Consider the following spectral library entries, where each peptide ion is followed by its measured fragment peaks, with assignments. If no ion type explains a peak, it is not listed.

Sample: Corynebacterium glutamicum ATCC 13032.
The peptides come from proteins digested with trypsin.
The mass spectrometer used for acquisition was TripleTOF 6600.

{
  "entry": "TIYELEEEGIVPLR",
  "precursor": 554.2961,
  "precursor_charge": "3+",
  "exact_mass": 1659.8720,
  "mass_to_charge": [136.077,175.120,187.145,215.140,243.137,288.203,293.116,316.115,368.234,385.257,406.199,445.158,467.302,484.326,489.237,535.239,597.416,602.313,654.425,783.482,912.514,1041.547],
  "ab": [28.1,53.2,54.1,44.9,14.7,13.0,40.6,12.8,58.6,100.0,14.6,7.7,11.2,69.4,10.0,7.5,24.5,9.3,50.1,17.5,11.2,13.0],
  "ann": ["Y immonium","y1","a2","b2","internal-EL","y2","internal-YE","internal-EEG","y3-17","y3","internal-IYE","internal-EEEG","y4-17","y4","b4-18","internal-YELE","y5","b5-18","y6","y7","y8","y9"]
}
Estimated confidence: 0.99

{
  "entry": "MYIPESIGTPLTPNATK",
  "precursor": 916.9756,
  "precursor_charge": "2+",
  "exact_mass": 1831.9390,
  "mass_to_charge": [104.053,211.145,227.105,248.163,267.117,283.140,295.113,296.124,314.137,513.268,530.295,631.342,823.471,841.479,942.530,981.538,999.549,1112.633,1182.636,1199.660,1425.751],
  "ab": [6.2,8.8,27.0,8.8,100.0,16.3,42.7,36.3,40.0,11.2,81.7,16.6,10.2,73.4,11.9,8.6,52.1,7.8,6.3,20.3,61.2],
  "ann": ["M immonium","internal-IP","internal-PE","y2","a2","internal-PNA","b2","internal-PES-18","internal-PES","y5-17","y5","y6","y8-18","y8","y9","y10-18","y10","y11","y12-17","y12","y14"]
}
Estimated confidence: 0.99